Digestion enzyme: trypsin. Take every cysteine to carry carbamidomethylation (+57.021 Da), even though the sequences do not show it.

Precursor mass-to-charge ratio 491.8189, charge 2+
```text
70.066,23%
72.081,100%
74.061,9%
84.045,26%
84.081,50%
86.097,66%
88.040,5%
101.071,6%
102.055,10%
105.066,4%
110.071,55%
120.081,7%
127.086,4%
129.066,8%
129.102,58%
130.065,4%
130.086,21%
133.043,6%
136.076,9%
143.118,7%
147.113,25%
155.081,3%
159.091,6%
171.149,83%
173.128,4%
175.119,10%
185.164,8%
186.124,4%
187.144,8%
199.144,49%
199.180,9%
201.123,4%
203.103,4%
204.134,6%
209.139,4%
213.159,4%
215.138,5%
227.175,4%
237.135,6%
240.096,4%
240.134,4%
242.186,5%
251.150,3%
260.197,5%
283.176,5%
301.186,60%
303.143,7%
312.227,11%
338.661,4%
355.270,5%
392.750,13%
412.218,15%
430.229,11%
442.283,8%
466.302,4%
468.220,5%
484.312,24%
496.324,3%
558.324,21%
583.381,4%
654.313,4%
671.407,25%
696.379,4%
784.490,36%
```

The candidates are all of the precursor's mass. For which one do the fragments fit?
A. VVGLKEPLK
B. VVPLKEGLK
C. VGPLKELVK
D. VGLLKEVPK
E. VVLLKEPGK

E, namely VVLLKEPGK. b and y ions matched: 6 for A, 6 for B, 2 for C, 2 for D and 11 for E.

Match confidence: very high
Labelled peaks:
Imm-P	70.066
Imm-V	72.081
Imm-E-H2O	84.045
Imm-K-NH3	84.081
Imm-L/I	86.097
Imm-E	102.055
int. PG-CO	127.086
y1-H2O	129.102
y1-NH3	130.086
y1	147.113
int. PG	155.081
a2	171.149
int. VL-CO	185.164
y2-H2O	186.124
b2	199.144
int. LL-CO	199.180
y2	204.134
int. VL	213.159
int. LL	227.175
int. LK	242.186
y3-H2O	283.176
y3	301.186
b3	312.227
int. LLK	355.270
y7++	392.750
y4-H2O	412.218
y4	430.229
y8++	442.283
int. LLKE	484.312
y5	558.324
y6	671.407
y7	784.490